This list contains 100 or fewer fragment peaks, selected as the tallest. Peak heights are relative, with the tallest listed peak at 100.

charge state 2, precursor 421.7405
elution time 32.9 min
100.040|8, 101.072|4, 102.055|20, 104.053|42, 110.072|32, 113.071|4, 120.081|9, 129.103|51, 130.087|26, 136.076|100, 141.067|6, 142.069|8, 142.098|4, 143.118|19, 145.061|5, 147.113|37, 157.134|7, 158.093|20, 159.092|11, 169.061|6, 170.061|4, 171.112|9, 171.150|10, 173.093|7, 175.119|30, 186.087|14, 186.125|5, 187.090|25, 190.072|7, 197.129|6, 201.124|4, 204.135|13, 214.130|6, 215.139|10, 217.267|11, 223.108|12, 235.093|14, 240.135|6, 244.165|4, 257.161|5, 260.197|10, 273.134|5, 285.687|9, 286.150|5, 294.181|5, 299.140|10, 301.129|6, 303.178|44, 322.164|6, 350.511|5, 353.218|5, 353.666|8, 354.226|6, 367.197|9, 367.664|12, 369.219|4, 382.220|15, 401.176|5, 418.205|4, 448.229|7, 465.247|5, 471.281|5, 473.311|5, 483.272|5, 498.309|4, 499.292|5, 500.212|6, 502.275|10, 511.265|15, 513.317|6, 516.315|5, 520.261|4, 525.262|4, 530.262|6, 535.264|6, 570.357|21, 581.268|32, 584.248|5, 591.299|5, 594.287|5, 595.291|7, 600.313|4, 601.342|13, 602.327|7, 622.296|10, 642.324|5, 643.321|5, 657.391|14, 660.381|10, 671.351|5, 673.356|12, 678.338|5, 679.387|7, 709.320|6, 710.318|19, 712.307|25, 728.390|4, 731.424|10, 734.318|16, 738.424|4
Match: NASPAALAK
Match confidence: fairly high
Mods: none; Formula: C36H63N11O12; Backbone bonds with an ion: 4 of 8; Species: Homo sapiens; Observed mass: 841.466 Da; Order not shown by the fragments: N1-A2, A5-A8
Fragment ions: 129.103 -> y1-H2O, 147.113 -> y1, 130.087 -> y1-NH3, 570.357 -> y6, 158.093 -> a2, 657.391 -> y7, 186.087 -> b2, 285.687 -> y6++, 169.061 -> b2-NH3, 473.311 -> y5, 201.124 -> y2-NH3

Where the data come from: The sample comes from Homo sapiens. Conditions of this sample: material: brain tissue; clinical group: idiopathic Parkinson's disease. The protease here was trypsin. Acquisition details: instrument Q Exactive HF, fragmentation HCD.